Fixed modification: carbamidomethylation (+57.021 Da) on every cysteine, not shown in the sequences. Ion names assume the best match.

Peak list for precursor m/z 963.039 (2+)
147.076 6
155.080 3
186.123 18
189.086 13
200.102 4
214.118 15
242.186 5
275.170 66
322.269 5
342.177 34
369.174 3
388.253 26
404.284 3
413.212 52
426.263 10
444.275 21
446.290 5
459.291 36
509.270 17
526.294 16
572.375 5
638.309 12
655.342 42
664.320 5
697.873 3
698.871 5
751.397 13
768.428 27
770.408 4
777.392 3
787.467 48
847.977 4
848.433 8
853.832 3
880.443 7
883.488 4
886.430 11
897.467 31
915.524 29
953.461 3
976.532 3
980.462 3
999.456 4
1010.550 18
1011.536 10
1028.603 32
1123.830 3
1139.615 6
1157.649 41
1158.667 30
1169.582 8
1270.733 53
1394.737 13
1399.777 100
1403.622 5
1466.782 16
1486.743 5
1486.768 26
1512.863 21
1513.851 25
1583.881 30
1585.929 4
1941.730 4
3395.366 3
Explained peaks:
- 1399.78: y12
- 275.17: y2
- 1270.73: y11
- 413.21: b4
- 787.47: y7
- 655.34: b6
- 1157.65: y10
- 459.29: y4
- 342.18: b3
- 1028.60: y9
- 897.47: b8
- 915.52: y8
- 768.43: b7
- 388.25: y3
- 1512.86: y13
- 186.12: a2
- 1010.55: b9
- 509.27: b5-NH3
- 1466.78: b13
- 526.29: b5
- 214.12: b2
- 751.40: b7-NH3
- 638.31: b6-NH3
- 880.44: b8-NH3
- 147.08: y1
- 242.19: int(LK)
- 572.38: y5
- 200.10: int(QA)
Sequence: NVQALEIELQSQLALKQ
Est. probability: 0.99
Mods: none | Matched intensity: 73% | Cleavages seen: 14 of 16 | Source protein: Keratin, type I cytoskeletal 10 (KRT10, P13645) | Observed mass: 1924.063 Da | Termini: one end was not made by the enzyme | Order not shown by the fragments: N1-V2, S11-Q12

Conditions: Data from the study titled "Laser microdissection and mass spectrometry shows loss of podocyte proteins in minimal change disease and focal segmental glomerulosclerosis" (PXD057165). Source species: Homo sapiens. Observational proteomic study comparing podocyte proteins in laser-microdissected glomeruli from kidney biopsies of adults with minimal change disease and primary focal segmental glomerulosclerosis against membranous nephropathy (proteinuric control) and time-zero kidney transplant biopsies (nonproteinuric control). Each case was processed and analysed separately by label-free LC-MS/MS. Recorded for this sample: material: kidney glomeruli (laser-microdissected, FFPE biopsy); clinical group: control (time zero kidney transplant). Digestion: trypsin. Acquisition instrument: Q Exactive.